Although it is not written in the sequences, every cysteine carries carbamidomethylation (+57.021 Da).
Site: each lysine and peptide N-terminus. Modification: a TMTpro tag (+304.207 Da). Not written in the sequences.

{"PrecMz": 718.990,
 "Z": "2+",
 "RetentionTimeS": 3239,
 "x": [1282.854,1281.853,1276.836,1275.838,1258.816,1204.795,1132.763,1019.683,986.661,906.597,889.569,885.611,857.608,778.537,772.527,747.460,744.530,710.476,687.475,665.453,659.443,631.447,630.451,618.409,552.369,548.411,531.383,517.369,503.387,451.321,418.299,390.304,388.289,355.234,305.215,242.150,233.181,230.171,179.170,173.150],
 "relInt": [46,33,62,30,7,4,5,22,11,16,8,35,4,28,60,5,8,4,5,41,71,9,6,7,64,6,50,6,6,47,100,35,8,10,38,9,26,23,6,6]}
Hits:
1. LLQLITK | 0.99
Elemental formula: C55[13C]14H123N11[15N]4O16; Intensity explained: 69%; Bond coverage: 6 of 6; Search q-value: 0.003; Measured neutral mass: 1435.965 Da; Specificity: one end was not made by the enzyme; Residues the ladder does not order: none
Explained peaks:
internal LQ 242.150
cleaved tag 305.215
internal LQL 355.234
a1+ 390.304
b1+ 418.299
y1+ 451.321
a2+ 503.387
b2+ 531.383
y2+ 552.369
a3+ 631.447
b3+ 659.443
y3+ 665.453
parent-NH3++ 710.476
a4+ 744.530
b4+ 772.527
y4+ 778.537
b5+ 885.611
y5-NH3+ 889.569
y5+ 906.597
b6+ 986.661
y6+ 1019.683

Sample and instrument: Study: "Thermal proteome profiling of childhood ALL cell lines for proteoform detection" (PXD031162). In terms of species, the sample is from Homo sapiens. Sample details: material: cells; health: childhood B cell precursor acute lymphoblastic leukemia; extract: soluble protein after heat treatment; fraction: 56. Digest: trypsin. Instrument = Q Exactive HF; fragmentation = HCD.